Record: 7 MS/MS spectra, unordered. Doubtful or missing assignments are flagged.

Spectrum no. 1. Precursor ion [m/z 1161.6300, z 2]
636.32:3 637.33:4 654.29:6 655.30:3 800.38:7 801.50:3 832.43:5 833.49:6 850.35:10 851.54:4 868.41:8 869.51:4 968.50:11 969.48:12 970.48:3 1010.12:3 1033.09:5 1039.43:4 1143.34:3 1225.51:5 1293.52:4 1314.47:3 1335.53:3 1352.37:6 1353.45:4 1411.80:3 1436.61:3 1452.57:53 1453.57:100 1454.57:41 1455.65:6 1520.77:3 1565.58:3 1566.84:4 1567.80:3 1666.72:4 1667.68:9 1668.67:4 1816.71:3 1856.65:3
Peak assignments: 800.38: y7, 968.50: y9 +PA, 1452.57: y14, 1666.72: y16 +TI, 654.29: b7, 868.41: b9 +TI, 1520.77: b16, 636.32: b7-H2O, 850.35: b9-H2O, 1335.53: b14-NH3, 655.30: b7 iso1, 801.50: y7 iso1, 851.54: b9-H2O iso1, 869.51: b9 iso1
Proposed peptides:
- AGEPVSITIPMAGQPAPVVAWTK selected as M+2 | 0.50
- AGEPVSITIPMAGQ[Deamidated]PAPVVAWTK selected as M+1 | 0.10

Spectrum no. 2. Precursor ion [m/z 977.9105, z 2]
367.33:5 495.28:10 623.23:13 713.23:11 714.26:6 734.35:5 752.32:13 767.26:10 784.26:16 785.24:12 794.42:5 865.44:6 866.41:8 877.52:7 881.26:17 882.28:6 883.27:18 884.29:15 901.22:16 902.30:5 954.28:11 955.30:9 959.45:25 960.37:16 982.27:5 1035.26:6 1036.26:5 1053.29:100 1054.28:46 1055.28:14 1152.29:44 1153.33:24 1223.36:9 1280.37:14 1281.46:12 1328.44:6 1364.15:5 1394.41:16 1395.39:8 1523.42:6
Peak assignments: 495.28: y5, 623.23: y7 +GA, 752.32: y8 +E, 881.26: y9 +E, 982.27: y10 +T, 1053.29: y11 +A, 1152.29: y12 +V, 1223.36: y13 +A, 1280.37: y14 +G, 1394.41: y15 +N, 1523.42: y16 +E, 877.52: y18 2+ +TE, 901.22: b9, 734.35: y8-H2O, 1035.26: y11-H2O, 713.23: b7-H2O, 784.26: b8-H2O, 883.27: b9-H2O, 954.28: b10-H2O, 882.28: y9 iso1, 902.30: b9 iso1, 1054.28: y11 iso1, 1153.33: y12 iso1, 1281.46: y14 iso1, 1395.39: y15 iso1
Proposed peptides:
- EATEENGAVATEEGAGAAC[Methylthio]K selected as M+1 | 0.99
Share of listed intensity explained: 74% | Protein match: Uncharacterized protein (BEMITA_LOCUS14304, A0A9P0CFS5)

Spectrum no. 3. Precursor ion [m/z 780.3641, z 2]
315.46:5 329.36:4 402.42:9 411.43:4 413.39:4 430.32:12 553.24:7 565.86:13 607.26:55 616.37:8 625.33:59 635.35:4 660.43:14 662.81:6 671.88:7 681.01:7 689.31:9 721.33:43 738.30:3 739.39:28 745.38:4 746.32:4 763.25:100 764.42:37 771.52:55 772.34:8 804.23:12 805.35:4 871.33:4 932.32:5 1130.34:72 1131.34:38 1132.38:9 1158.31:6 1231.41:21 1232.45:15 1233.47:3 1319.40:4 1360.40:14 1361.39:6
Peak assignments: 689.31: y7, 804.23: y8 +N[Deamidated], 932.32: y9 +Q, 1130.34: y11 +PT, 565.86: y11 2+, 1231.41: y12 +T, 616.37: y12 2+, 1360.40: y13 +E, 681.01: y13 2+, 430.32: b4, 871.33: b8, 1158.31: b11 +GTE, 607.26: y12-H2O 2+, 738.30: b7-H2O, 402.42: y8 2+ or y4, 771.52: precursor-H2O 2+, 805.35: y8 iso1, 1131.34: y11 iso1, 1232.45: y12 iso1, 1361.39: y13 iso1
Proposed peptides:
- AQETPTQN[Deamidated]GTESPAK | 0.98
Share of listed intensity explained: 51% | Protein match: Uncharacterized protein (BEMITA_LOCUS14304, A0A9P0CFS5)

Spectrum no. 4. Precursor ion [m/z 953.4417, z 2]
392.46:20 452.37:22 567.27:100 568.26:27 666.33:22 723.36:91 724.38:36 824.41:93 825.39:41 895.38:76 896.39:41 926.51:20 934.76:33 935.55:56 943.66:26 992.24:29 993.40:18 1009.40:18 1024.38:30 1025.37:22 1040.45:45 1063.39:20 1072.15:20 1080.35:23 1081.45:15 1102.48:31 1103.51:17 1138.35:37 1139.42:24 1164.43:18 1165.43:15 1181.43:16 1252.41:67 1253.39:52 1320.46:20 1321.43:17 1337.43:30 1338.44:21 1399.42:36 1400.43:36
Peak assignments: 452.37: y3 +NYR, 567.27: y4 +D, 666.33: y5 +V, 723.36: y6 +G, 824.41: y7 +T, 895.38: y8 +A, 1024.38: y9 +E, 1138.35: y10 +N, 1400.43: y12 +FN[Deamidated], 992.24: b8-H2O, 1063.39: b9-H2O, 1164.43: b10-H2O, 1320.46: b12-H2O, 943.66: precursor-H2O 2+, 568.26: y4 iso1, 724.38: y6 iso1, 825.39: y7 iso1, 896.39: y8 iso1, 1025.37: y9 iso1, 1139.42: y10 iso1, 1321.43: b12-H2O iso1
Proposed peptides:
- YLDLFN[Deamidated]NEATGVDNYR selected as M+1 | 0.45
- YLDLFNN[Deamidated]EATGVDNYR selected as M+1 | 0.25
- YLDLFNNEATGVDNYR selected as M+2 | 0.20
Protein match: Acidic leucine-rich nuclear phosphoprotein 32 family member A (BEMITA_LOCUS7845, A0A9P0ACN9)

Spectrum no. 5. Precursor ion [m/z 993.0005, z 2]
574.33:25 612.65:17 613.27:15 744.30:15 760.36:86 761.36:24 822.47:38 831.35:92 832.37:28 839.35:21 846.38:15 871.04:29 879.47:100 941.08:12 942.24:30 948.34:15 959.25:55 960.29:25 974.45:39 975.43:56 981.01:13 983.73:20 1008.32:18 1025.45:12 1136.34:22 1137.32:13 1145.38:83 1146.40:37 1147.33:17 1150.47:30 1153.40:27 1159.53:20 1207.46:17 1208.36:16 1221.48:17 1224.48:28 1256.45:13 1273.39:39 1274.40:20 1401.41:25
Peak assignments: 574.33: y5, 760.36: y7 +GE, 831.35: y8 +A, 959.25: y9 +Q, 1145.38: y10 +W, 1273.39: y11 +Q, 1401.41: y12 +Q, 822.47: y15 2+ +GGQ, 879.47: y16 2+ +N, 839.35: b8, 1025.45: b9 +W, 1153.40: b10 +Q, 1224.48: b11 +A, 942.24: y9-NH3, 1256.45: y11-NH3, 1008.32: b9-NH3, 1136.34: b10-NH3, 1207.46: b11-NH3, 761.36: y7 iso1, 832.37: y8 iso1, 960.29: y9 iso1, 1137.32: b10-NH3 iso1, 1146.40: y10 iso1, 1208.36: b11-NH3 iso1, 1274.40: y11 iso1
Proposed peptides:
- LINGGQQQWQAGENLEAK selected as M+1 | 0.99
Share of listed intensity explained: 73% | Protein match: Uncharacterized protein (BEMITA_LOCUS3458, A0A9P0A517)

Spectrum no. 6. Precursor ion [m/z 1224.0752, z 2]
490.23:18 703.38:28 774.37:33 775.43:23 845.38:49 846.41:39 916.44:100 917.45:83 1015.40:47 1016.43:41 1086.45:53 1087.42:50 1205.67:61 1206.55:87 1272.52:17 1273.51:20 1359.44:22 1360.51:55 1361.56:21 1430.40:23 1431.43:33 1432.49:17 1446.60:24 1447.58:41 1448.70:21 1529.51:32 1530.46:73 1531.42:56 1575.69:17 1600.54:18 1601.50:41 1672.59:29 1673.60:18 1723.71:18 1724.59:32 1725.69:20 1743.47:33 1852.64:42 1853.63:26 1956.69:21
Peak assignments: 490.23: y4, 703.38: y6 +NV, 774.37: y7 +A, 845.38: y8 +A, 916.44: y9 +A, 1015.40: y10 +V, 1086.45: y11 +A, 1272.52: y12 +W, 1359.44: y13 +S, 1446.60: y14 +S, 1575.69: y15 +Q[Deamidated], 1724.59: y16 +C[Methylthio], 1852.64: y18 +GA, 1360.51: b12, 1431.43: b13 +A, 1530.46: b14 +V, 1601.50: b15 +A, 1672.59: b16 +A, 1743.47: b17 +A, 1956.69: b19 +NV, 1361.56: b12 iso1, 1432.49: b13 iso1, 1531.42: b14 iso1, 1673.60: b16 iso1, 1853.63: y18 iso1
Proposed peptides:
- HITNQGAC[Methylthio]Q[Deamidated]SSWAVAAANVISDR selected as M+1 | 0.50
- HITN[Deamidated]QGAC[Methylthio]QSSWAVAAANVISDR selected as M+1 | 0.15
- HITNQGAC[Methylthio]QSSWAVAAAN[Deamidated]VISDR selected as M+1 | 0.15
Protein match: Peptidase C1A papain C-terminal domain-containing protein (BEMITA_LOCUS10117, A0A9P0G5K5)

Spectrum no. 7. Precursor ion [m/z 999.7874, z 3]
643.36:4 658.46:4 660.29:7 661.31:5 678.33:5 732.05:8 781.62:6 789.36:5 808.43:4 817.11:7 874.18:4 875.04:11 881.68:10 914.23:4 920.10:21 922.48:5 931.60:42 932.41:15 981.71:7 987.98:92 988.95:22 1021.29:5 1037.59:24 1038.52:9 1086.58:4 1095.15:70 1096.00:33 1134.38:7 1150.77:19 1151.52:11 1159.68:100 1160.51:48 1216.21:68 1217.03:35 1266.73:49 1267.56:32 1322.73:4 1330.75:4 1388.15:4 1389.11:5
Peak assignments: 658.46: y11 2+, 732.05: y12 2+ +F, 781.62: y13 2+ +V, 817.11: y14 2+ +A, 931.60: y16 2+ +ND, 987.98: y17 2+ +L, 1037.59: y18 2+ +V, 1095.15: y19 2+ +D, 1159.68: y20 2+ +E, 1216.21: y21 2+ +L, 1266.73: y22 2+ +T, 1330.75: y23 2+ +Q, 1388.15: y24 2+ +D, 678.33: b6, 922.48: b8 +ED, 1021.29: b9 +V, 1134.38: b10 +L, 1150.77: y20-H2O 2+, 881.68: y23-H2O 3+, 660.29: b6-H2O, 789.36: b7-H2O, 920.10: y24-H2O 3+ or y24-NH3 3+
Proposed peptides:
- GYDQTLEDVLNDAVFDEDHDEMVVVK selected as M+2 | 0.99
Share of listed intensity explained: 69%

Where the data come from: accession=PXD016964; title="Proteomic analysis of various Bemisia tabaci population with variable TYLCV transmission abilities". Sample from Bemisia tabaci. Whole-body proteomes of nine laboratory-reared whitefly populations from two cryptic species (MEAM1 and MED) differing in their ability to transmit Tomato yellow leaf curl virus were compared. The aim was to find insect and bacterial symbiont proteins associated with efficient virus transmission, with three biological and three technical replicates per population. Sample details: material: whole adult insects; medium: cotton seedlings. Proteolytic enzyme: trypsin. Instrument = LTQ Orbitrap Velos. Fragment masses are of low resolution, good to about 0.5 m/z.